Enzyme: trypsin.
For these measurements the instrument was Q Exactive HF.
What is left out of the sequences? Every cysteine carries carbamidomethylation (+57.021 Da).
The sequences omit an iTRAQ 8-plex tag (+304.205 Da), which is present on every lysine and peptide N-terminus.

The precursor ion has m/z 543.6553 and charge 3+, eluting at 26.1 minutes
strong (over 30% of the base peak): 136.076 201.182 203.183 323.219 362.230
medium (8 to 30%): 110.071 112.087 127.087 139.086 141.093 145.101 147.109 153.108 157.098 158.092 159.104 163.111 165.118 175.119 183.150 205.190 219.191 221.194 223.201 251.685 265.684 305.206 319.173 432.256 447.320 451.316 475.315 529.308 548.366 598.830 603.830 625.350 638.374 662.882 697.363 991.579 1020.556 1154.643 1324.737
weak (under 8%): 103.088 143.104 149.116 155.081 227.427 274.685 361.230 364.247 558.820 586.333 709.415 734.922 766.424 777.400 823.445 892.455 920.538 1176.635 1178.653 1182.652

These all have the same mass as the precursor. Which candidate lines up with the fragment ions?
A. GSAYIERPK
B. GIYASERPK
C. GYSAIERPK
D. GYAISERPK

B (GIYASERPK).

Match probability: 99%
Peaks accounted for: 112.087 (imm. R-NH3), 136.076 (imm. Y), 274.685 (y2++), 362.230 (b1+), 447.320 (a2+), 451.316 (y1+), 475.315 (b2+), 548.366 (y2+), 638.374 (b3+), 709.415 (b4+), 920.538 (y5+), 991.579 (y6+), 1154.643 (y7+), 1178.653 (b8+)